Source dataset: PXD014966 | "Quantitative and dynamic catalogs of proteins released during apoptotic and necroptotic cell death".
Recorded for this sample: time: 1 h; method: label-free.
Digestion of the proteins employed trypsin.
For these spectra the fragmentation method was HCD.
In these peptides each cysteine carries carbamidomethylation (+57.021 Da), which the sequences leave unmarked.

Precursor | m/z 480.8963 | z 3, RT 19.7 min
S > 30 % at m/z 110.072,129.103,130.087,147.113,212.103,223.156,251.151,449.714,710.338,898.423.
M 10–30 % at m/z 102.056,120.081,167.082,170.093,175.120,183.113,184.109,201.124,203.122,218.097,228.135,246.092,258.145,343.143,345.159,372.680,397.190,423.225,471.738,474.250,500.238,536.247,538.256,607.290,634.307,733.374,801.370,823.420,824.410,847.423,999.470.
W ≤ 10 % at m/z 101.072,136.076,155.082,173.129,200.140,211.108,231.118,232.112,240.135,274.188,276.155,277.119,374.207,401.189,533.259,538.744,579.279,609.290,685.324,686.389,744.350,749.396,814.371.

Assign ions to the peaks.
147.113 (y1); 536.247 (y4); 607.290 (y5); 744.350 (y6); 372.680 (y6²⁺); 801.370 (y7); 401.189 (y7²⁺); 898.423 (y8); 449.714 (y8²⁺); 999.470 (y9); 500.238 (y9²⁺); 212.103 (b2); 343.143 (b3); 129.103 (y1-H2O); 130.087 (y1-NH3); 258.145 (y2-NH3); 184.109 (a2); 345.159 (NMV internal); 101.072 (Q immonium); 110.072 (H immonium)

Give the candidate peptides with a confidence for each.
PNMVTPGHACTQK, 99%

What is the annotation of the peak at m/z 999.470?
The ion observed at m/z 999.470 is y9. It represents the last 9 residues (TPGHACTQK), charge 1+.

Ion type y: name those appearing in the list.
y1, y4, y5, y6, y7, y8 and y9.

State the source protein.
Fructose-bisphosphate aldolase A (ALDOA, P04075), residues 231 to 243.